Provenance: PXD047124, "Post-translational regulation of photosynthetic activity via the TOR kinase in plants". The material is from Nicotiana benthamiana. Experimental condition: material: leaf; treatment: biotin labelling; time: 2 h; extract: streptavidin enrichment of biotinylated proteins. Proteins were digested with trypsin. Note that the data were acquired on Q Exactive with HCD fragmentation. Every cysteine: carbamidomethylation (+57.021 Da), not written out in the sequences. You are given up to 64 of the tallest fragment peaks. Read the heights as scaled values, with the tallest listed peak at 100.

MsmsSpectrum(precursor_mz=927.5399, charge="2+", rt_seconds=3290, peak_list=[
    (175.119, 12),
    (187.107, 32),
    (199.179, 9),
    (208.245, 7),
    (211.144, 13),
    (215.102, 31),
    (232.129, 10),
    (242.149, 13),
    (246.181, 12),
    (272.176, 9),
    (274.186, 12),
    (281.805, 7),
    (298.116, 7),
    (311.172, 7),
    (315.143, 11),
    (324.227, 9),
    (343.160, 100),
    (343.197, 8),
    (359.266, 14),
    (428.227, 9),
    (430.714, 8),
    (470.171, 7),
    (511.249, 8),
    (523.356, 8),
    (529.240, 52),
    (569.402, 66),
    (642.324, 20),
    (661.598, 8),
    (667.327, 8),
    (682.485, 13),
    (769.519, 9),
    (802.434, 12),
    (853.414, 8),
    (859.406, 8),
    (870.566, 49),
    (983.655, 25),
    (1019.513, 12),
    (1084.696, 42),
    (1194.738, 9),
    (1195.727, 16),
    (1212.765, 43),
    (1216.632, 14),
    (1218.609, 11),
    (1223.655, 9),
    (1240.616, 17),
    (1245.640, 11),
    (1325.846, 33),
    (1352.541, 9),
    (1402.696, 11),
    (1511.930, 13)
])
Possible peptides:
1. DVQWLQTITSLPILVK, probability 99%
Modifications: none; Chemical formula: C87H144N20O24; Calculated mass: 1853.0662 Da; Mass error: -0.5 ppm; Share of listed intensity explained: 73%; Bond coverage: 12 of 15; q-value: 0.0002
Matched peaks: 343.160: b(3); 569.402: y(5); 529.240: b(4); 870.566: y(8); 1212.765: y(11); 1084.696: y(10); 1325.846: y(12); 187.107: a(2); 215.102: b(2); 983.655: y(9); 642.324: b(5); 1195.727: y(11)-NH3; 359.266: y(3); 242.149: int. LQ; 682.485: y(6); 1511.930: y(13); 211.144: int. LP; 246.181: y(2); 315.143: int. QW; 769.519: y(7); 324.227: int. LPI; 1194.738: y(11)-H2O; 428.227: int. QWL; 343.197: int. LQT; 853.414: b(7)-H2O